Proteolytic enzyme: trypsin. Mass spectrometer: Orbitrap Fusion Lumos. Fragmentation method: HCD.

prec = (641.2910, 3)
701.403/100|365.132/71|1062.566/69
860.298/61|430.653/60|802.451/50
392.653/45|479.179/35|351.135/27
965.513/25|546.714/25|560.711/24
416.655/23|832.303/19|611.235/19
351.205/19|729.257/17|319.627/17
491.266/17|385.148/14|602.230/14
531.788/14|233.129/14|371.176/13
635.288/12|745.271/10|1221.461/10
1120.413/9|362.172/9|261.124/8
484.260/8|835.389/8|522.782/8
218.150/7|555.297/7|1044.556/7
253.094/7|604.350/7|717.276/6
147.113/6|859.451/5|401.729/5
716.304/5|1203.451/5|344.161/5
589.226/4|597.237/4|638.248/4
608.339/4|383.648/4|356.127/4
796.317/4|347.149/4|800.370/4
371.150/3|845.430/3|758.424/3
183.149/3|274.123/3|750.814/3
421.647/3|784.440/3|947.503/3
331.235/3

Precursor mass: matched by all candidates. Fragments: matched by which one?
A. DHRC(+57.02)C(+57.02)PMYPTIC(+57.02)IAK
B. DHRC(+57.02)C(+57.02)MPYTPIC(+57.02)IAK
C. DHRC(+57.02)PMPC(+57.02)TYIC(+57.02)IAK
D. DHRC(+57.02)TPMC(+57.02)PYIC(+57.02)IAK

Candidate B. Matching b and y ions: 17 for A, 25 for B, 9 for C and 9 for D.

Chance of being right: 0.99
Fragment ions: 147.11: y1, 218.15: y2, 233.13: internal PY-CO, 253.09: b2, 261.12: internal PY, 274.12: internal IC(+57.02), 331.24: y3, 344.16: internal PYT-H2O, 351.21: y6^2, 356.13: b5-H2O^2, 362.17: internal PYT, 365.13: b5^2, 371.18: internal PIC(+57.02), 401.73: y7^2, 421.65: b6-H2O^2, 430.65: b6^2, 479.18: b7^2, 484.26: internal PIC(+57.02)I, 491.27: y4, 522.78: y9-H2O^2, 531.79: y9^2, 555.30: internal PIC(+57.02)IA, 560.71: b8^2, 602.23: b9-H2O^2, 604.35: y5, 611.24: b9^2, 635.29: precursor-H2O^3, 701.40: y6, 716.30: b11^2, 729.26: b5, 784.44: y7-H2O, 796.32: b12^2, 802.45: y7, 832.30: a6, 835.39: y13^2, 860.30: b6, 947.50: y8-H2O, 965.51: y8, 1044.56: y9-H2O, 1062.57: y9, 1120.41: b8, 1203.45: b9-H2O, 1221.46: b9